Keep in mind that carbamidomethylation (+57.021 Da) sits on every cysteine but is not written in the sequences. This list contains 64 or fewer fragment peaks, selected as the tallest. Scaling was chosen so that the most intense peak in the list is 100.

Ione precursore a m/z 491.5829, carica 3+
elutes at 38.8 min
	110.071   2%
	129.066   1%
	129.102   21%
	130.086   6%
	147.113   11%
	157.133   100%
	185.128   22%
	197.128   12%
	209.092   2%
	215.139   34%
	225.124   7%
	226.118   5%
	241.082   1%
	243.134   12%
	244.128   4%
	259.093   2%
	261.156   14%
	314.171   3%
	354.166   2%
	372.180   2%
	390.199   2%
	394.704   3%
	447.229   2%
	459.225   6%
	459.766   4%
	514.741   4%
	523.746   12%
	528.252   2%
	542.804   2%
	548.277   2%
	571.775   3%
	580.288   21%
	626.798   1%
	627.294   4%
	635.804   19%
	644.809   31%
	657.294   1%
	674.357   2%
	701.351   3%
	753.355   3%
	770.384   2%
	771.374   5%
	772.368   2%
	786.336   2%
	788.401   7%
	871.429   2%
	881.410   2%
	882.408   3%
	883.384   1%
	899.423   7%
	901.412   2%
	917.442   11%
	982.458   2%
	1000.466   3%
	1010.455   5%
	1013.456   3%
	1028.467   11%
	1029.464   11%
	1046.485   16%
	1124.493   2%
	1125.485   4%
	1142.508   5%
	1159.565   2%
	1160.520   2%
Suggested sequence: AIELEENRQENK
Confidence in the match: 99%
Modifications: none | Mass error: +0.1 ppm | Backbone bonds with an ion: 10 of 11 | Protein match: Serine hydroxymethyltransferase (glyA, A0A857DN11) | Species: Dehalobacter restrictus | Observed mass: 1471.727 Da | Residues whose order the peaks leave open: R8-Q9
Annotated peaks: y1 at 147.11, y2 at 261.16, y3 at 390.20, y5 at 674.36, y6 at 788.40, y6(2+) at 394.70, y7 at 917.44, y7(2+) at 459.23, y8 at 1046.49, y8(2+) at 523.75, y9 at 1159.57, y9(2+) at 580.29, y10(2+) at 644.81, y11(2+) at 701.35, b2 at 185.13, b3 at 314.17, y1-18 at 129.10, y1-17 at 130.09, y2-17 at 244.13, y6-18 at 770.38, y6-17 at 771.37, y8-18 at 1028.47, y8-17 at 1029.46, y8-18(2+) at 514.74, y9-17(2+) at 571.78, y10-18(2+) at 635.80, a2 at 157.13, internal-IE-28 at 215.14, internal-IE-18 at 225.12, internal-EE-18 at 241.08, internal-IE at 243.13, internal-EE at 259.09, internal-ENRQ at 528.25

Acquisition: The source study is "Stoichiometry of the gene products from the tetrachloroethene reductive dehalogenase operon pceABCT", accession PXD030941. The sample derives from Dehalobacter restrictus. Digest: trypsin. MS/MS on Orbitrap Exploris 480, fragmentation by HCD.